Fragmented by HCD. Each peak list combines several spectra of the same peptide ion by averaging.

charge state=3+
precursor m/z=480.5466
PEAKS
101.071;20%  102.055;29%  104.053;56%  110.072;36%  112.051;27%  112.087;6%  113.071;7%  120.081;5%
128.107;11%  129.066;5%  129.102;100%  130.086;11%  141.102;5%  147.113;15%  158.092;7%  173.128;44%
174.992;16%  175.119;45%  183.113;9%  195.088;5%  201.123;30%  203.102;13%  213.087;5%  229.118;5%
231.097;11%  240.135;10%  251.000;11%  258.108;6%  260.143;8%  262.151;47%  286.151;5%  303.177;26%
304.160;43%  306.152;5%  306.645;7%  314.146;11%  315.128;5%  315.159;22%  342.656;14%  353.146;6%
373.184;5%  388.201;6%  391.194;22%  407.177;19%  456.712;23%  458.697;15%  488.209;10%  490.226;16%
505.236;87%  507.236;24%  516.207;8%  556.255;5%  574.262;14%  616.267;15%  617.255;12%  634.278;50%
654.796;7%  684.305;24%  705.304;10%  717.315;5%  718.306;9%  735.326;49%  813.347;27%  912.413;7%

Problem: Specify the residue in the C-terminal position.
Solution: Arginine, symbol R.

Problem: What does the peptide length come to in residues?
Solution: 12 amino acid residues.

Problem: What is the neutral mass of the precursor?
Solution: Applying (m/z − 1.00728) × 3 yields 1438.618 Da.

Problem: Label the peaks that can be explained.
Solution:
175.119 y1+
262.151 y2+
391.194 y3+
505.236 y4+
634.278 y5+
735.326 y6+
654.796 y11++
260.143 b2+
388.201 b3+
574.262 b5+
705.304 b6+
158.092 y1-NH3+
373.184 y3-H2O+
488.209 y4-NH3+
616.267 y5-H2O+
617.255 y5-NH3+
717.315 y6-H2O+
718.306 y6-NH3+
556.255 b5-H2O+
315.128 internal-QEG
101.071 immonium Q
102.055 immonium E
104.053 immonium M
112.087 immonium R-NH3

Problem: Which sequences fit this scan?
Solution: MKQEGMTENESR
Posterior probability: 99%
Close rivals: none found

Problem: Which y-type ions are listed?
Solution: y1, y2, y3, y4, y5, y6 and y11.

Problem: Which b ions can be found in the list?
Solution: b2, b3, b5 and b6.

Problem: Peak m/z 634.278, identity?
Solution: Assignment for m/z 634.278: y5+, i.e. the last 5 residues (ENESR), charge 1+.

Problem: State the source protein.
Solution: HTH-type transcriptional regulator RpiR (rpiR, P0ACS7), residues 22 to 33.